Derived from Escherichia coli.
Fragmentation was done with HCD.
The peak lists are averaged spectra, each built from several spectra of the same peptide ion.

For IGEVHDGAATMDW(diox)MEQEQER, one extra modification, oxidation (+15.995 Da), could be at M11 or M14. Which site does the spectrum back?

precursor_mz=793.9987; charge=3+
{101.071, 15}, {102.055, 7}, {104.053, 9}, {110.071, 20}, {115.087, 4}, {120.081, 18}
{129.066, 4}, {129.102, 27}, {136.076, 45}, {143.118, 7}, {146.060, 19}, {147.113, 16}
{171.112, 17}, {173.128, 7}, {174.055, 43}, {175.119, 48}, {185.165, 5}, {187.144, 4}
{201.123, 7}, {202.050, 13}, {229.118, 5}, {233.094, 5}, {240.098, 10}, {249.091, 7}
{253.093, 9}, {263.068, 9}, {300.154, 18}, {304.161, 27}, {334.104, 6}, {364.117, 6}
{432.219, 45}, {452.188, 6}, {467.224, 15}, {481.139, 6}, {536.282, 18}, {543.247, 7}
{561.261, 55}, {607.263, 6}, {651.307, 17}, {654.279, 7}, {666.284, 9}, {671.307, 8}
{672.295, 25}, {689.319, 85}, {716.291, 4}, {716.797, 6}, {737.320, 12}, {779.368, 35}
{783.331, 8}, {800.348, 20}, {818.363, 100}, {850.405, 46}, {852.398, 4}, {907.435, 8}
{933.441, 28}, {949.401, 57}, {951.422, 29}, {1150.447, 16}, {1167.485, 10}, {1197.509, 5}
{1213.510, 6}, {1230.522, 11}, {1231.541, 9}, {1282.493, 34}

What is seen for b12(2+) at 607.263, y7 at 949.401 and y9 at 1282.493 fits M11 and does not fit M14. The location is M11: IGEVHDGAATM(ox)DW(diox)MEQEQER.

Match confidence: 99%
Peak labels: 101.071 -> immonium Q | 102.055 -> immonium E | 104.053 -> immonium M | 110.071 -> immonium H | 129.066 -> GA internal | 143.118 -> a2 | 171.112 -> b2 | 175.119 -> y1 | 201.123 -> EV-CO internal | 229.118 -> EV internal | 249.091 -> TM(ox) internal | 253.093 -> HD internal | 263.068 -> M(ox)D internal | 300.154 -> b3 | 304.161 -> y2 | 334.104 -> DW(diox) internal | 364.117 -> TM(ox)D internal | 432.219 -> y3 | 467.224 -> b10-H2O(2+) | 481.139 -> M(ox)DW(diox) internal | 536.282 -> b5 | 543.247 -> y4-H2O | 561.261 -> y4 | 607.263 -> b12(2+) | 651.307 -> b6 | 671.307 -> y5-H2O | 672.295 -> y5-NH3 | 689.319 -> y5 | 716.291 -> b13(2+) | 716.797 -> b13(2+) iso1 | 779.368 -> b8 | 800.348 -> y6-H2O | 818.363 -> y6 | 850.405 -> b9 | 933.441 -> b10-H2O | 949.401 -> y7 | 1150.447 -> y8-NH3 | 1213.510 -> b12 | 1282.493 -> y9